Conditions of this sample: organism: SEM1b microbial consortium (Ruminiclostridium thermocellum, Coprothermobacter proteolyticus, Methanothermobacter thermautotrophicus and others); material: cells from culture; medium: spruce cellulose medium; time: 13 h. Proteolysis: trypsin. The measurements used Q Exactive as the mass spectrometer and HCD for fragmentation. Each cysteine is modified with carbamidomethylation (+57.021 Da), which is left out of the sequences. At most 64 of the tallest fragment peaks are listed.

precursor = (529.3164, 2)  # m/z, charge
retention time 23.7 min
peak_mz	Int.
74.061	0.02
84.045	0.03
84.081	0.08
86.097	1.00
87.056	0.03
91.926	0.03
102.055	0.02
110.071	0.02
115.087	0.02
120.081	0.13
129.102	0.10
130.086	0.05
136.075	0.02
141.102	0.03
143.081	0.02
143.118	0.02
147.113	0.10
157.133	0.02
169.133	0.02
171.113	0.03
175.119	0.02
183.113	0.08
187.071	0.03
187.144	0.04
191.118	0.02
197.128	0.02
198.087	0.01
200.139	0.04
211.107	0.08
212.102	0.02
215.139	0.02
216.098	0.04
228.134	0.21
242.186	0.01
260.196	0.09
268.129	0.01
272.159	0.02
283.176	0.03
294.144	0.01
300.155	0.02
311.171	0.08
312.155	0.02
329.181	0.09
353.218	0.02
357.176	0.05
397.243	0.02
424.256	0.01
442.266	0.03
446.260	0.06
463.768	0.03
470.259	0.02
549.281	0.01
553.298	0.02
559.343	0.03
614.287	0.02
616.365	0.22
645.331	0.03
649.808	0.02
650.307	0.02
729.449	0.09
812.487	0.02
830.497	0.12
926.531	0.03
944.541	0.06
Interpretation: INTLGLGEIK (secure, 99%)
Chemical formula: C47H84N12O15
Theoretical neutral mass: 1056.6179 Da
Mass error: +0.3 ppm
Matched intensity: 81%
Cleavages seen: 8 of 9
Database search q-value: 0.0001
Neutral mass: 1056.618 Da
Labelled peaks: {"immonium T": 74.061, "immonium E-H2O": 84.045, "immonium K-NH3": 84.081, "immonium L/I": 86.097, "immonium N": 87.056, "immonium E": 102.055, "y1-H2O": 129.102, "y1-NH3": 130.086, "int LG-CO": 143.118, "y1": 147.113, "int LG": 171.113, "int GE": 187.071, "int TL-CO": 187.144, "int TL-H2O": 197.128, "int NT-H2O": 198.087, "a2": 200.139, "b2-NH3": 211.107, "int TL": 215.139, "int NT": 216.098, "b2": 228.134, "y2-H2O": 242.186, "y2": 260.196, "int TLG": 272.159, "int LGE": 300.155, "b3-H2O": 311.171, "b3-NH3": 312.155, "b3": 329.181, "int GLGE": 357.176, "b4-H2O": 424.256, "b4": 442.266, "y4": 446.260, "y9-H2O^2": 463.768, "y5": 559.343, "y6": 616.365, "y7": 729.449, "y8-H2O": 812.487, "y8": 830.497, "y9-H2O": 926.531, "y9": 944.541}